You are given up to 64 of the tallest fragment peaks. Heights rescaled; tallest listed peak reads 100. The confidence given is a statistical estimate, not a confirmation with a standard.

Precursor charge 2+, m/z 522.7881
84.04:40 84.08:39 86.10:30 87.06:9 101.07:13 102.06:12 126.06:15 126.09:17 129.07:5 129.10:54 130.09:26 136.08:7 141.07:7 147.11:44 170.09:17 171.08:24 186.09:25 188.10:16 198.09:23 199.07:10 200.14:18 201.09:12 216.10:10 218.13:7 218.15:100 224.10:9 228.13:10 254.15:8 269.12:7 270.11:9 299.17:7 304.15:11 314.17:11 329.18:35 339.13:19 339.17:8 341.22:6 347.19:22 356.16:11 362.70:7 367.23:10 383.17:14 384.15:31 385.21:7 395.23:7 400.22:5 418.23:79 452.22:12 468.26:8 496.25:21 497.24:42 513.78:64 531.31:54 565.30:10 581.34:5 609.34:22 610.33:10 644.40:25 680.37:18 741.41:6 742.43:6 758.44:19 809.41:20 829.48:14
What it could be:
#1 QSANLLAEAK [0.99]
Mods: none; Chemical formula: C44H77N13O16; Mass error: +0.5 ppm; Bonds covered: 8 of 9; Protein match: Immunoglobulin G-binding protein A (spa, P38507); Protein's organism: Staphylococcus aureus; Order not shown by the fragments: Q1-S2
Fragment matches:
mz,ion
218.15,y2
418.23,y4
513.78,parent-H2O++
129.10,y1-H2O
531.31,y5
147.11,y1
497.24,b5-NH3
84.04,E-H2O immonium
84.08,K-NH3 immonium
329.18,y3-H2O
384.15,b4-NH3
86.10,L/I immonium
130.09,y1-NH3
186.09,internal AN
644.40,y6
198.09,b2-H2O
347.19,y3
609.34,b6-H2O
496.25,b5-H2O
809.41,b8-H2O
758.44,y7
200.14,y2-H2O
680.37,b7-H2O
188.10,a2
383.17,b4-H2O
829.48,y8
101.07,a1
201.09,internal AE
102.06,E immonium
314.17,internal LAE
228.13,internal NL
199.07,b2-NH3
216.10,b2
87.06,N immonium
270.11,b3-NH3
269.12,b3-H2O
299.17,internal ANL
385.21,internal LAEA
341.22,internal NLL
400.22,y4-H2O

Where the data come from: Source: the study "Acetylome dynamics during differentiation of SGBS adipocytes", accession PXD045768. Biological source: Homo sapiens. Urea lysis, reduction/alkylation, tryptic digestion, acetyl-lysine peptide immunoaffinity enrichment (PTMScan); label-free nanoLC C18 170 min gradient, Q Exactive HF positive-mode DDA top 10. Experimental condition: strain: SGBS; material: differentiating adipocytes (cells); treatment: adipogenic differentiation; extract: acetyl-lysine immunoaffinity enriched peptides. Protein cleavage by trypsin. Spectra were acquired on Q Exactive HF.